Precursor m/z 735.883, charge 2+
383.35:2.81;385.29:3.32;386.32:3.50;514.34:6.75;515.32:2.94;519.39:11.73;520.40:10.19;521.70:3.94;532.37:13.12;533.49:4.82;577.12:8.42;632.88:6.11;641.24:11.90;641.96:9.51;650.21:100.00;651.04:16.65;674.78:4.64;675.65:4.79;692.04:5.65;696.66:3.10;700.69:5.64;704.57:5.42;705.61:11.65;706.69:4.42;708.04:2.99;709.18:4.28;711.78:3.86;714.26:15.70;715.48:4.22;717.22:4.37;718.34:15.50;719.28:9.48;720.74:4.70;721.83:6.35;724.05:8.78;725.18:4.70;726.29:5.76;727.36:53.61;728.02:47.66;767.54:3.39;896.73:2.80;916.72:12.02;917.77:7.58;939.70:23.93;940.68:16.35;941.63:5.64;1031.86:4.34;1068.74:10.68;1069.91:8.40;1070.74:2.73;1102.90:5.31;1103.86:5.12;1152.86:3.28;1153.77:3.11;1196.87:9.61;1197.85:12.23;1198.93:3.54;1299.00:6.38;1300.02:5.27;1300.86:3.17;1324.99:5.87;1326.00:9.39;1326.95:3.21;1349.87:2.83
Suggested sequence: ATPVADRLDEQQK (99%)
Mods: none | Observed mass: 1469.751 Da | Order not fixed by the main ion series: P3-V4, R7-D9
Fragment matches:
532.37	y4
916.72	y7
1031.86	y8
1102.90	y9
1299.00	y11
650.21	y11++
700.69	y12++
939.70	b9
1068.74	b10
1196.87	b11
1324.99	b12
385.29	y3-H2O
386.32	y3-NH3
514.34	y4-H2O
641.24	y11-H2O++
727.36	parent-H2O++
533.49	y4 13C
917.77	y7 13C
940.68	b9 13C
1069.91	b10 13C
1300.02	y11 13C

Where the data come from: Sample organism: Selaginella moellendorffii. The sample: run type: fraction series; material: green tissue; extract: native protein extract, size exclusion chromatography; fraction: SEC fraction 23. Protease: trypsin. What were the spectra measured on? Orbitrap Fusion Lumos. The fragment scans are low resolution (about ±0.5 m/z).